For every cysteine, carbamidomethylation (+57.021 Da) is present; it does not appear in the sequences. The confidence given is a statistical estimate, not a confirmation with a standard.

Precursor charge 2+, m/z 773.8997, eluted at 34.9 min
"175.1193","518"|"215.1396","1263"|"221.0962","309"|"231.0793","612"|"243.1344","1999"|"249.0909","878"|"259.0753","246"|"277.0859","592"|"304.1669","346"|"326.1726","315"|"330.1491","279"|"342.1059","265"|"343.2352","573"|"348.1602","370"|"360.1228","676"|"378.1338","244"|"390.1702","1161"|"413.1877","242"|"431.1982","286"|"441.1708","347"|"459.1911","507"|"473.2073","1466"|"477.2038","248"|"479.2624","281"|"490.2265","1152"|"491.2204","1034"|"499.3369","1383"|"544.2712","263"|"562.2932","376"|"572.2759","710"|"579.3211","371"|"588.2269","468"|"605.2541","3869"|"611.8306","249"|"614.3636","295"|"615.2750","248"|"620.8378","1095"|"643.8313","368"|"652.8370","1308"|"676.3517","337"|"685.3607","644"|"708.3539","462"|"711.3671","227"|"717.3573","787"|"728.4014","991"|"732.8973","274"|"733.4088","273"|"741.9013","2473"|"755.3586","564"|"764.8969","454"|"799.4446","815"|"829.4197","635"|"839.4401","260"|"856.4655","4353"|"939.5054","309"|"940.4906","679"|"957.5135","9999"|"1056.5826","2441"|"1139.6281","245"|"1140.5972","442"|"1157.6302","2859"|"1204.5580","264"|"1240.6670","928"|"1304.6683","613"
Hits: {"IEM(+15.99)TVTGANDRPVK": "secure"}
Formula: C64H111N19O23S | Calculated monoisotopic mass: 1545.7821 Da | Error: +1.8 ppm | Species: Bombyx mori
Peak identities:
"175.1193","518" "?"|"215.1396","1263" "a2+"|"221.0962","309" "int M(+15.99)T-CO"|"231.0793","612" "int M(+15.99)T-H2O"|"243.1344","1999" "b2+"|"249.0909","878" "int M(+15.99)T"|"259.0753","246" "int EM(+15.99)-H2O"|"277.0859","592" "int EM(+15.99)"|"304.1669","346" "?"|"326.1726","315" "b3-CH4SO+"|"330.1491","279" "int M(+15.99)TV-H2O"|"342.1059","265" "?"|"343.2352","573" "y3+"|"348.1602","370" "int M(+15.99)TV"|"360.1228","676" "int EM(+15.99)T-H2O"|"378.1338","244" "int EM(+15.99)T"|"390.1702","1161" "b3+"|"413.1877","242" "?"|"431.1982","286" "?"|"441.1708","347" "?"|"459.1911","507" "?"|"473.2073","1466" "b4-H2O+"|"477.2038","248" "int EM(+15.99)TV"|"479.2624","281" "y9++"|"490.2265","1152" "?"|"491.2204","1034" "b4+"|"499.3369","1383" "y4+"|"544.2712","263" "?"|"562.2932","376" "?"|"572.2759","710" "b5-H2O+"|"579.3211","371" "y11++"|"588.2269","468" "?"|"605.2541","3869" "?"|"611.8306","249" "?"|"614.3636","295" "y5+"|"615.2750","248" "?"|"620.8378","1095" "y12-CH4SO++"|"643.8313","368" "y12-H2O++"|"652.8370","1308" "y12++"|"676.3517","337" "?"|"685.3607","644" "y13-CH4SO++"|"708.3539","462" "y13-H2O++"|"711.3671","227" "?"|"717.3573","787" "y13++"|"728.4014","991" "y6+"|"732.8973","274" "?"|"733.4088","273" "?"|"741.9013","2473" "prec-CH4SO++"|"755.3586","564" "?"|"764.8969","454" "prec-H2O++"|"799.4446","815" "y7+"|"829.4197","635" "?"|"839.4401","260" "y8-NH3+"|"856.4655","4353" "y8+"|"939.5054","309" "y9-H2O+"|"940.4906","679" "y9-NH3+"|"957.5135","9999" "y9+"|"1056.5826","2441" "y10+"|"1139.6281","245" "y11-H2O+"|"1140.5972","442" "y11-NH3+"|"1157.6302","2859" "y11+"|"1204.5580","264" "b11+"|"1240.6670","928" "y12-CH4SO+"|"1304.6683","613" "y12+"

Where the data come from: Biological source: Bombyx mori. Sample conditions: material: whole animal; time: pupa, day 3 post-pupation; stage: pupa. Protease used: trypsin. For these measurements the instrument was Orbitrap Exploris 480 and fragmentation was done by HCD.